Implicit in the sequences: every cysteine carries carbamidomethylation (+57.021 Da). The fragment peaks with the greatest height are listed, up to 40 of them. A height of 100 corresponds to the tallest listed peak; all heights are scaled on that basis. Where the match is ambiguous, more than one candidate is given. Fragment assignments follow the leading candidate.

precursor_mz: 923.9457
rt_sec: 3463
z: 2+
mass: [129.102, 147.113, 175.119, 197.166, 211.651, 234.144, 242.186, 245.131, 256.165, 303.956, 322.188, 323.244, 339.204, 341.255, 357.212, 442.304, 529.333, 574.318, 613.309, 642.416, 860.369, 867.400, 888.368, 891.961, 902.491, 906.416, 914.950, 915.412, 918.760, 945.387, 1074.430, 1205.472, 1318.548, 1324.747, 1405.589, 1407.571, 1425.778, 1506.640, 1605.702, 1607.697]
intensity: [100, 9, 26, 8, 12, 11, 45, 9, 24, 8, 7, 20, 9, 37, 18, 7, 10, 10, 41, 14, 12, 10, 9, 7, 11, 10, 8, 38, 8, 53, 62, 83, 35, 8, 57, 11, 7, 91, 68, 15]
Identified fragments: y12 at 1506.640; y9 at 1205.472; y13 at 1605.702; y8 at 1074.430; y11 at 1405.589; y7 at 945.387; b2 at 242.186; y4 at 613.309; b3 at 341.255; y10 at 1318.548; y1 at 175.119; b3-H2O at 323.244; b6 at 642.416; y14++ at 867.400; b5 at 529.333; y6 at 888.368; internal LM at 245.131; y2 at 322.188; b4 at 442.304
Putative peptide: LKVTSLMEGCDYQFR
Confidence: 99%
PTMs: only the fixed ones | Calculated monoisotopic mass: 1845.8753 Da | Mass error: +0.8 ppm | Intensity explained: 67% | Bond coverage: 12 of 14 | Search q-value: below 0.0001 | Source protein: Titin (Ttn, A2ASS6) | Position in protein: 31089-31103 | Neutral mass: 1845.877 Da | Order not fixed by the main ion series: C10-D11, Y12-Q13

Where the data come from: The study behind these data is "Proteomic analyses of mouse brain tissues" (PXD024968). The sample is from Mus musculus. The enzyme used for digestion was trypsin. The instrument was Q Exactive HF, and the fragmentation method was HCD.